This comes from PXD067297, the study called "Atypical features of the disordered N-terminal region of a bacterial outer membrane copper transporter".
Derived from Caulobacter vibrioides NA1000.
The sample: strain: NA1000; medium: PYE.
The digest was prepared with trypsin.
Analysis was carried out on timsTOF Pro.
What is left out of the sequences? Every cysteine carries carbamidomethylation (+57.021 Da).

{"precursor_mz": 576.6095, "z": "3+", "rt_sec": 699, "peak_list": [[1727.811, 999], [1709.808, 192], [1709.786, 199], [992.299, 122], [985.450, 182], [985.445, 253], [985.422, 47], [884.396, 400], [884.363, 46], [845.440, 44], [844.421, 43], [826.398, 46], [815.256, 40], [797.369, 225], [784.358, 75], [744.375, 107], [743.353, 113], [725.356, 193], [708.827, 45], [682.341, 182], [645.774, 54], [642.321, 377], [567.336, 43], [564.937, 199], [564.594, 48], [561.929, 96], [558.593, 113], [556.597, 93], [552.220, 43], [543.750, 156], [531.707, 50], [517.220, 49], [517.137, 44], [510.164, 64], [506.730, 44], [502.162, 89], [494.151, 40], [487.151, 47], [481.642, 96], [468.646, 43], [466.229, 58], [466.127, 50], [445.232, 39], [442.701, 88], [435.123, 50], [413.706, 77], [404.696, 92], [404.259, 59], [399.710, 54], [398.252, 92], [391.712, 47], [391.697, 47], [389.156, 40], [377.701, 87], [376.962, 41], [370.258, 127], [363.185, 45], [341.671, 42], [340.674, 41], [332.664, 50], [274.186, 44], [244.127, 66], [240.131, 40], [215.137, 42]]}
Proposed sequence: RQIEDTTSDYDKEK
Probability: 0.90
Competing matches: -
From protein: Chaperonin GroEL (groEL, B8H163); Location: 351-364; Protein's organism: Caulobacter vibrioides; Neutral mass: 1726.807 Da; Order not shown by the fragments: R1-I3, E4-D5, Y10-K14
What each peak is:
y5 682.341
y5++ 341.671
y6 +D 797.369
y7 +S 884.396
y7++ 442.701
y8 +T 985.445
y9++ +T 543.750
b3 +RQI 398.252
b5 +ED 642.321
b7 +TT 844.421
b8++ +S 466.229
y5-H2O++ 332.664
b6-H2O 725.356
b6-H2O++ 363.185
b7-H2O 826.398
b7-H2O++ 413.706
a3 370.258
precursor 1727.811